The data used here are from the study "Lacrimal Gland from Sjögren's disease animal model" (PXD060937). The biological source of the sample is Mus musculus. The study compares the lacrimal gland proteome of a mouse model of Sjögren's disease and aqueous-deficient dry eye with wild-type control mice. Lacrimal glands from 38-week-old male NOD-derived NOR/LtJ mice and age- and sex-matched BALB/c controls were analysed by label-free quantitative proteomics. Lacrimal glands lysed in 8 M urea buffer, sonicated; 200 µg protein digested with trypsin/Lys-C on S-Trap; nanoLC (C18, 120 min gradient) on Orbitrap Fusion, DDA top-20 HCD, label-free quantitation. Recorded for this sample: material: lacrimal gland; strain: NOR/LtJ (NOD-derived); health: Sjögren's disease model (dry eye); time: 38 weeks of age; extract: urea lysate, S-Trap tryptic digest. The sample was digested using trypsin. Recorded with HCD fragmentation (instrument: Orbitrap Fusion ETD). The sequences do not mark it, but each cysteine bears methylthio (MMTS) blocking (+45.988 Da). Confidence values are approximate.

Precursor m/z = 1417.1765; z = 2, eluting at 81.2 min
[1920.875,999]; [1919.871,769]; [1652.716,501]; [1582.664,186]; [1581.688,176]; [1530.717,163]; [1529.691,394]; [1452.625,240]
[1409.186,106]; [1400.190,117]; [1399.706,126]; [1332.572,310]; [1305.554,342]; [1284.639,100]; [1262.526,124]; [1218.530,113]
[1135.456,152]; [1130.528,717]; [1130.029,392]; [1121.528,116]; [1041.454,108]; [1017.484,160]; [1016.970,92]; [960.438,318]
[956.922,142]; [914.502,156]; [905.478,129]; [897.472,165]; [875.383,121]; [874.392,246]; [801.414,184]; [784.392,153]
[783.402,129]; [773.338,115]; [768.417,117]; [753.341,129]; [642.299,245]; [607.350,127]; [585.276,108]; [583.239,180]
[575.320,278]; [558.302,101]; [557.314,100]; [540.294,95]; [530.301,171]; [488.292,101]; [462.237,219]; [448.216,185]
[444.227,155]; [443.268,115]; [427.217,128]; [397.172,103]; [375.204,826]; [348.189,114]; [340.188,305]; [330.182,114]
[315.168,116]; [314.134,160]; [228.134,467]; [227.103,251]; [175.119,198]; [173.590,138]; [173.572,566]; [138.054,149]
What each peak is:
mz,ion
175.119,y1 +R
448.216,y4 +SAD
585.276,y5 +H
642.299,y6 +G
773.338,y7 +M
874.392,y8 +T
1218.530,y11 +TNE
1305.554,y12 +S
1452.625,y13 +F
1581.688,y14 +E
1652.716,y15 +A
1919.871,y18 +PAV
960.438,y18++
1016.970,y19++ +L
1130.029,y21++ +PE
228.134,b2 +LN
375.204,b3 +F
488.292,b4 +L
575.320,b5 +S
801.414,b7 +PE
914.502,b8 +L
1121.528,y21-NH3++
557.314,b5-H2O
558.302,b5-NH3
783.402,b7-H2O
784.392,b7-NH3
897.472,b8-NH3
227.103,int. PE
314.134,int. SPE
340.188,int. PEL
427.217,int. LSPE
462.237,int. NFLS
607.350,int. PELPAV
1130.528,y21++ iso1
1920.875,y18 iso1
Best hit: LNFLSPELPAVAEFSTNETMGHSADR - 0.99
Calculated mass: 2832.3389 Da | Intensity explained: 67% | Bonds covered: 17 of 25 | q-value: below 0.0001 | Source protein: Trifunctional enzyme subunit beta, mitochondrial (Hadhb, Q99JY0) | Position in protein: 205-230 | Organism: Mus musculus | Measured neutral mass: 2832.338 Da | Stretches of unproven order: L1-N2, P6-E7, P9-V11, T16-E18, S23-D25